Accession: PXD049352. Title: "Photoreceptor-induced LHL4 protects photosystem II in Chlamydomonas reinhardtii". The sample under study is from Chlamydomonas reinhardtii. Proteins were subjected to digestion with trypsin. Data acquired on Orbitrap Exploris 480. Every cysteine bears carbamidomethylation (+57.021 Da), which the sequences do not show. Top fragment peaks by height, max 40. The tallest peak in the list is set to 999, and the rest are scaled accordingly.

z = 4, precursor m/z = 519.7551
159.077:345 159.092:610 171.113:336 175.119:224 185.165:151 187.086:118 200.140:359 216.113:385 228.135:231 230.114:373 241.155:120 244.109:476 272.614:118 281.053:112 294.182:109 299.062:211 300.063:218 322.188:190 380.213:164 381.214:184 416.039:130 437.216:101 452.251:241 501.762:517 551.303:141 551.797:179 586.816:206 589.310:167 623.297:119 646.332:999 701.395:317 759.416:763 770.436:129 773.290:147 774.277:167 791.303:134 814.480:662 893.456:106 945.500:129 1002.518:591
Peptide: TGAMNSGDGIAVGWLGHASFK, very high
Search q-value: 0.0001; Source protein: Photosystem II CP47 reaction center protein (psbB, P37255); Species: Chlamydomonas reinhardtii; Observed mass: 2074.991 Da
Assignments:
b2 159.077
imm. W 159.092
internal GI 171.113
y6^3 216.113
internal AVG 228.135
b3 230.114
internal GW 244.109
y2 294.182
y7^2 380.213
y3 381.214
y4 452.251
y9^2 501.762
y11^2 586.816
y5 589.310
y6 646.332
y7 759.416
b9-H2O 773.290
b9-NH3 774.277
b9 791.303
y8 945.500
y9 1002.518